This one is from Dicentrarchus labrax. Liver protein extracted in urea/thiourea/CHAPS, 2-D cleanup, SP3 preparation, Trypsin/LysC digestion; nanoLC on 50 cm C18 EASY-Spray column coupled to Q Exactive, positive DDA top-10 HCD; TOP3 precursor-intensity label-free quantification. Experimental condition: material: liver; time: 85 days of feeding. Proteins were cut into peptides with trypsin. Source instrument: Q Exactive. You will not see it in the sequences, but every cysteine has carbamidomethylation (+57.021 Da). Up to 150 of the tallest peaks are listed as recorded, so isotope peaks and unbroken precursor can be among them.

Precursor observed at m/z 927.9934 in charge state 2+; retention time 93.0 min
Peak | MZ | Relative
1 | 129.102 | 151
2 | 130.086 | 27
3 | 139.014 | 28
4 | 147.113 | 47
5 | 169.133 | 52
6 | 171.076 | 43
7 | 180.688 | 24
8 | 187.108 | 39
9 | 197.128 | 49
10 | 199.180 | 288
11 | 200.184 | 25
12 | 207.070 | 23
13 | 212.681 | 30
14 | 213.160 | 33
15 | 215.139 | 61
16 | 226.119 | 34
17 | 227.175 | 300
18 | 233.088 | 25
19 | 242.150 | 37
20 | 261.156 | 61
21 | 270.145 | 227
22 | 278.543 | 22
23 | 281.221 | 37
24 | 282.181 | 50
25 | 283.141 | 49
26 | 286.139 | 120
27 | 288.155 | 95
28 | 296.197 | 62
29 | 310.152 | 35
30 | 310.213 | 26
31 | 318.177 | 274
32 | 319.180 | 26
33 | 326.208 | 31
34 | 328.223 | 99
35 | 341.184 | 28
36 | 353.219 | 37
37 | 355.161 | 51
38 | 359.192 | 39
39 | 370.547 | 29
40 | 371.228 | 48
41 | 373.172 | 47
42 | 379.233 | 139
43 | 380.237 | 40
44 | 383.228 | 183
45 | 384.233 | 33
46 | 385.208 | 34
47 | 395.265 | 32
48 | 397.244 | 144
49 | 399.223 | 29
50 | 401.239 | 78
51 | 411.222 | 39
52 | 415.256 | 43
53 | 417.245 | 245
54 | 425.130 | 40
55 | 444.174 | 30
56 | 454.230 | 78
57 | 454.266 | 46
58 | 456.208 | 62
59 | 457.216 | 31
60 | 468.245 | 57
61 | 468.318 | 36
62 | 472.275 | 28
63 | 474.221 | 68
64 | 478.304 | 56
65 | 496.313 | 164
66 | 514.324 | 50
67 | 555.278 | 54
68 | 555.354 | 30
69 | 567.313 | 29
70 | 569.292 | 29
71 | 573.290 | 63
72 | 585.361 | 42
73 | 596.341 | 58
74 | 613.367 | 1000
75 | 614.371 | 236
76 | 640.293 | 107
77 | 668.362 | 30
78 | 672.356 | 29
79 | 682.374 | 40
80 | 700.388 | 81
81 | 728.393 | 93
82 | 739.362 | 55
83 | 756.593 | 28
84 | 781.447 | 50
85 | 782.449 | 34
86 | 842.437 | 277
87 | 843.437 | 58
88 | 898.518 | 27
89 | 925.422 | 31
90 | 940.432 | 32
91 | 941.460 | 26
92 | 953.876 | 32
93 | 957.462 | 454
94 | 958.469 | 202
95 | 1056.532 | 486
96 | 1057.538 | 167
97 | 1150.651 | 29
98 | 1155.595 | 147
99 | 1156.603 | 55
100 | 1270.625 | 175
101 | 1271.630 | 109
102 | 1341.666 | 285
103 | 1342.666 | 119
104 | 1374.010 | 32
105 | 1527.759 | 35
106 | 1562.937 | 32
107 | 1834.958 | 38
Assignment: LITSVADVVN(deam)NDPVVGNK (0.95)
Modifications: deamidation on N10
Calculated mass: 1853.9735 Da
Matched intensity: 76%
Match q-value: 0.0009
Protein: Alpha-1,4 glucan phosphorylase (pygl, A0A8C4IMS3)
Taxon: Dicentrarchus labrax
Neutral mass: 1853.972 Da
Order not shown by the fragments: P13-V14
Explained peaks: 613.367 -> y(6), 1056.532 -> y(10), 957.462 -> y(9), 227.175 -> b(2), 199.180 -> a(2), 1341.666 -> y(13), 842.437 -> y(8), 318.177 -> y(3), 417.245 -> y(4), 614.371 -> y(6) 13C, 270.145 -> internal-TSV-H2O, 958.469 -> y(9) 13C, 1270.625 -> y(12), 1057.538 -> y(10) 13C, 496.313 -> b(5)-H2O, 129.102 -> y(1)-H2O, 1155.595 -> y(11), 397.244 -> b(4)-H2O, 286.139 -> internal-VAD, 1342.666 -> y(13) 13C, 1271.630 -> y(12) 13C, 328.223 -> b(3), 288.155 -> internal-TSV, 728.393 -> y(7), 700.388 -> b(7), 401.239 -> internal-ITSV, 296.197 -> internal-PVV, 215.139 -> internal-IT, 261.156 -> y(2), 843.437 -> y(8) 13C, 596.341 -> y(6)-NH3, 1156.603 -> y(11) 13C, 169.133 -> internal-PV-CO, 781.447 -> b(8)-H2O, 514.324 -> b(5), 197.128 -> internal-PV, 147.113 -> y(1), 373.172 -> internal-SVAD, 415.256 -> b(4), 585.361 -> b(6), 682.374 -> b(7)-H2O, 187.108 -> internal-SV, 359.192 -> internal-TSVA, 411.222 -> internal-DPVV, 353.219 -> internal-PVVG, 1527.759 -> y(15), 385.208 -> internal-VADV, 782.449 -> b(8)-H2O 13C, 940.432 -> y(9)-NH3, 444.174 -> internal-VN(deam)ND, 130.086 -> y(1)-NH3, 898.518 -> b(9), 319.180 -> y(3) 13C, 310.213 -> b(3)-H2O, 200.184 -> a(2) 13C